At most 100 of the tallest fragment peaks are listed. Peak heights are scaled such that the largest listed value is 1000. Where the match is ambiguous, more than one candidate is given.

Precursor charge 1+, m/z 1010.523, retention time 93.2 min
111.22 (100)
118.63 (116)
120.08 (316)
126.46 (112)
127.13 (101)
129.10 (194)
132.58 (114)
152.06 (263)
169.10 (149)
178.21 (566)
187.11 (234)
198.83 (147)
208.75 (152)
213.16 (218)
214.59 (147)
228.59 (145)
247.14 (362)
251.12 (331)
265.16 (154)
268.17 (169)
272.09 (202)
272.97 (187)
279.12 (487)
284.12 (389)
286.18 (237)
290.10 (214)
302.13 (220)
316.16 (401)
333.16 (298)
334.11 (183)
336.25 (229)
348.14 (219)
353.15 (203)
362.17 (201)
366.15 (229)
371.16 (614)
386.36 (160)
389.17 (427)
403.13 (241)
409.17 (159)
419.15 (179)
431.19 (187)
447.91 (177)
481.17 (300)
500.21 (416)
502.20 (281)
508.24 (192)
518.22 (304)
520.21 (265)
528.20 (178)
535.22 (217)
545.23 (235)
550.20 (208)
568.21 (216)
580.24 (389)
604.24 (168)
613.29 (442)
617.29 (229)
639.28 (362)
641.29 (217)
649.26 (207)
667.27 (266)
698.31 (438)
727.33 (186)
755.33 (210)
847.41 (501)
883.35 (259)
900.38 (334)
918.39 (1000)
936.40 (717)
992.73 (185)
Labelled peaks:
b2	279.12
b3	366.15
b4	481.17
b5	568.21
b6	667.27
b5-H2O	550.20
b6-H2O	649.26
a2	251.12
a6	639.28
imm(F)	120.08
Possible sequences:
  FMSDSVVLL, 90%
PTMs: none
Formula: C46H75N9O14S
Calculated monoisotopic mass: 1009.5154 Da
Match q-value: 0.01
Organism: Homo sapiens

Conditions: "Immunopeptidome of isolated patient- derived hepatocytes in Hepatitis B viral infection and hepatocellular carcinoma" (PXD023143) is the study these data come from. Source species: Homo sapiens. Conditions of this sample: extract: HLA-I bound peptides (immunoprecipitation). Enzyme field: none; sample not digested. The instrument was Orbitrap Fusion Lumos, and the fragmentation method was HCD.